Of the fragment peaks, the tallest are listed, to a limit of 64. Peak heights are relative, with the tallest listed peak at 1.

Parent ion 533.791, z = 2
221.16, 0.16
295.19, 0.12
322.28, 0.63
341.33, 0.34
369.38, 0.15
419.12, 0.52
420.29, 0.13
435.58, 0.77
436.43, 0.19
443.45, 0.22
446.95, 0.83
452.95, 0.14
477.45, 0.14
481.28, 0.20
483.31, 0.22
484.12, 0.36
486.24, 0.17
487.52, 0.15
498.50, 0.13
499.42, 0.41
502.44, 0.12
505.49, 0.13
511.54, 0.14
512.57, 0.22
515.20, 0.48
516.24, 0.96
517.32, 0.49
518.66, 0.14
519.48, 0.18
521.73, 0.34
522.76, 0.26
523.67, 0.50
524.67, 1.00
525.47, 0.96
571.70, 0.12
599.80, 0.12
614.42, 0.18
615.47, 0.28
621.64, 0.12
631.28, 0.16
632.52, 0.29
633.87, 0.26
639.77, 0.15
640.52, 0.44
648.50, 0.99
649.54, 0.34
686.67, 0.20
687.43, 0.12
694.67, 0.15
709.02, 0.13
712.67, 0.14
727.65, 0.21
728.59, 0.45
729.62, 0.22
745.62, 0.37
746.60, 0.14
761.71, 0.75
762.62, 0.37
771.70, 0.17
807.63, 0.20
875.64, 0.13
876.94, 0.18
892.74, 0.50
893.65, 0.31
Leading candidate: SSMLNVLFR, probability 0.99
Modifications: none | Elemental formula: C47H79N13O13S | Calculated mass: 1065.5641 Da | Intensity explained: 41% | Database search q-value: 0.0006 | Precursor neutral mass: 1065.567 Da | Residues whose order the peaks leave open: N5-V6, F8-R9
Assigned peaks: y2 = 322.28, y3 = 435.58, y3 isotope = 436.43, y7 2+ = 446.95, parent-H2O 2+ = 524.67, b6-H2O = 614.42, b6-NH3 = 615.47, b6 = 632.52, y5 = 648.50, y5 isotope = 649.54, b7-H2O = 727.65, b7 = 745.62, b7 isotope = 746.60, y6 = 761.71, y6 isotope = 762.62, b8-NH3 or y7-NH3 = 875.64, y7 = 892.74, y7 isotope = 893.65

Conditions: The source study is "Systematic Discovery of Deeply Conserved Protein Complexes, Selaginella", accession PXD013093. Organism of origin: Selaginella moellendorffii. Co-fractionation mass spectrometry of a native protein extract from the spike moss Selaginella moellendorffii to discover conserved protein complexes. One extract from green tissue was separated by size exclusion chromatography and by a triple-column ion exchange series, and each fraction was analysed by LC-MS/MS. Recorded for this sample: run type: fraction series; material: green tissue; extract: native protein extract, size exclusion chromatography; fraction: SEC fraction 05. Proteolysis: trypsin. The data come from Orbitrap Fusion Lumos. Fragment masses are of low resolution, good to about 0.5 m/z.